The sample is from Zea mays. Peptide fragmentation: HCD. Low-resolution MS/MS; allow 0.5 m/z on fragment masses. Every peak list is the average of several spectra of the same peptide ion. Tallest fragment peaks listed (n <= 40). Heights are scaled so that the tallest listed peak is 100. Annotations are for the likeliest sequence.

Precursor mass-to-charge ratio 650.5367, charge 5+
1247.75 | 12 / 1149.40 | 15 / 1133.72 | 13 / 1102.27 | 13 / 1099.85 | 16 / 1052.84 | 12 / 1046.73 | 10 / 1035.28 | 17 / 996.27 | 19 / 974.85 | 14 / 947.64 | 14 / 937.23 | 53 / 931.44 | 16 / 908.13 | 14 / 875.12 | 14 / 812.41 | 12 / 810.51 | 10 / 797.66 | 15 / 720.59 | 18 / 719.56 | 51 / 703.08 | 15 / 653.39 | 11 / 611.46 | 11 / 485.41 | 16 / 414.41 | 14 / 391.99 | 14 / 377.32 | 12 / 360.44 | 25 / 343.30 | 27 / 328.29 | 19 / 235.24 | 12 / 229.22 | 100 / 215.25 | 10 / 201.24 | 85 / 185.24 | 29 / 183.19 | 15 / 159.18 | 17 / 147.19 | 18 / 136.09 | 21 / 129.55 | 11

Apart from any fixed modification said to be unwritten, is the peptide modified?
No modification to report.

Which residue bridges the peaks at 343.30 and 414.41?
Delta = 71.11; match: alanine (A) (residue mass 71.04).

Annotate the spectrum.
147.19 (y1), 343.30 (y3), 414.41 (y4), 485.41 (y5), 719.56 (y7), 360.44 (y7(2+)), 947.64 (y9), 1046.73 (y10), 1133.72 (y11), 1247.75 (y12), 1099.85 (y21(2+)), 1149.40 (y22(2+)), 875.12 (y25(3+)), 908.13 (y26(3+)), 937.23 (y27(3+)), 974.85 (y28(3+)), 229.22 (b2), 328.29 (b3), 1102.27 (b21(2+)), 201.24 (a2), 812.41 (y23(3+) or y15-H2O(2+)), 1035.28 (y20(2+) or b30(3+)), 720.59 (y7+i)

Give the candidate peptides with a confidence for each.
VEVLSVSTHVESGPSVEQHNSVEVPHAAPVK
Assignment confidence: confident, 99%